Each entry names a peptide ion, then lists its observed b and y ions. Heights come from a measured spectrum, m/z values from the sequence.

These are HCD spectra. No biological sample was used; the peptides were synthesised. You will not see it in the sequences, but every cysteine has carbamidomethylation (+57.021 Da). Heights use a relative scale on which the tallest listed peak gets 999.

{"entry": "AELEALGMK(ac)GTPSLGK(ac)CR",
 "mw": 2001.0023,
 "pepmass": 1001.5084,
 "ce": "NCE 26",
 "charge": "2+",
 "peaks": [[859.445, 999, "y7"], [1375.682, 809, "y12"], [1017.515, 709, "y9"], [1187.620, 470, "y10"], [514.251, 280, "b5"], [627.335, 220, "b6"], [562.277, 200, "y4"], [960.493, 200, "y8"], [314.171, 180, "b3"], [1488.766, 170, "y13"], [684.356, 160, "b7"], [1318.661, 150, "y11"], [443.214, 80, "b4"], [815.397, 80, "b8"], [985.502, 80, "b9"], [1559.803, 80, "y14"], [335.150, 70, "y2"], [1143.571, 70, "b11"], [744.887, 60, "y13++"], [901.469, 60, "y16++"], [201.087, 40, "b2"]]}

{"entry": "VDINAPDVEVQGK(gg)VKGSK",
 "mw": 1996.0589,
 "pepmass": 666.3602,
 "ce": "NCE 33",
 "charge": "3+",
 "peaks": [[742.907, 999, "y13++"], [778.426, 370, "y14++"], [817.489, 300, "y7"], [215.103, 270, "b2"], [1044.616, 270, "y9"], [945.548, 230, "y8"], [1173.659, 230, "y10"], [835.447, 170, "y15++"], [291.166, 160, "y3"], [419.261, 150, "y4"], [636.867, 140, "y11++"], [1484.807, 130, "y13"], [694.381, 120, "y12++"], [147.113, 110, "y1"], [1272.727, 110, "y11"], [513.267, 80, "b5"], [891.989, 80, "y16++"], [1387.754, 80, "y12"], [328.187, 70, "b3"], [587.333, 70, "y10++"], [518.330, 50, "y5"], [760.468, 50, "y6"], [949.503, 50, "y17++"], [234.145, 40, "y2"], [409.248, 30, "y7++"]]}

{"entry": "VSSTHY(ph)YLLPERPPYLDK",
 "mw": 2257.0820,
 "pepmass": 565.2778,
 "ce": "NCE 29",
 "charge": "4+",
 "peaks": [[720.345, 999, "y17+++"], [557.798, 729, "y9++"], [691.334, 430, "y16+++"], [628.641, 150, "y14+++"], [1031.423, 150, "b8"], [614.340, 140, "y10++"], [147.113, 110, "y1"], [1114.589, 100, "y9"], [262.140, 90, "y2"], [187.108, 80, "b2"], [372.201, 80, "y9+++"], [942.440, 80, "b15++"], [662.324, 60, "y15+++"], [918.339, 60, "b7"], [873.929, 50, "y13++"], [375.224, 20, "y3"], [509.272, 20, "y8++"], [732.393, 20, "y6"], [444.751, 10, "y7++"], [459.673, 10, "b7++"], [752.414, 10, "y12++"]]}

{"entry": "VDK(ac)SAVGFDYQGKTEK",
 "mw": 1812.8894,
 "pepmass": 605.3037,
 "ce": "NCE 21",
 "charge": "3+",
 "peaks": [[715.352, 999, "y13++"], [857.918, 799, "y15++"], [800.404, 749, "y14++"], [671.836, 320, "y12++"], [586.783, 270, "y10++"], [385.208, 250, "b3"], [636.317, 220, "y11++"], [215.103, 170, "b2"], [427.224, 80, "y7++"], [543.277, 60, "b5"], [562.320, 60, "y5"], [472.240, 50, "b4"], [642.346, 50, "b6"], [690.378, 40, "y6"], [1172.558, 40, "y10"], [699.367, 30, "b7"], [961.463, 30, "b9"], [484.738, 20, "y8++"], [147.113, 10, "y1"], [377.203, 10, "y3"], [558.272, 10, "y9++"], [853.441, 10, "y7"], [968.468, 10, "y8"]]}

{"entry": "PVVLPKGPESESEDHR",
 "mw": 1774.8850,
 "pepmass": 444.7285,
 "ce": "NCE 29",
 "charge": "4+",
 "peaks": [[684.313, 999, "y12++"], [312.178, 789, "y2"], [197.128, 480, "b2"], [456.544, 420, "y12+++"], [296.197, 410, "b3"], [643.279, 320, "y5"], [571.739, 310, "y10++"], [740.855, 210, "y13++"], [175.119, 190, "y1"], [427.205, 190, "y3"], [635.787, 180, "y11++"], [409.281, 170, "b4"], [1142.471, 160, "y10"], [859.354, 130, "y7"], [322.143, 120, "y5++"], [556.247, 120, "y4"], [156.593, 110, "y2++"], [430.181, 110, "y7++"], [362.488, 100, "y9+++"], [543.228, 100, "y9++"], [772.322, 100, "y6"], [494.239, 80, "y13+++"], [610.830, 80, "b12++"], [494.702, 50, "y8++"], [214.106, 40, "y3++"], [567.314, 40, "b11++"], [988.397, 40, "y8"], [186.087, 30, "y4+++"], [278.627, 30, "y4++"], [506.334, 30, "b5"], [527.262, 20, "y14+++"]]}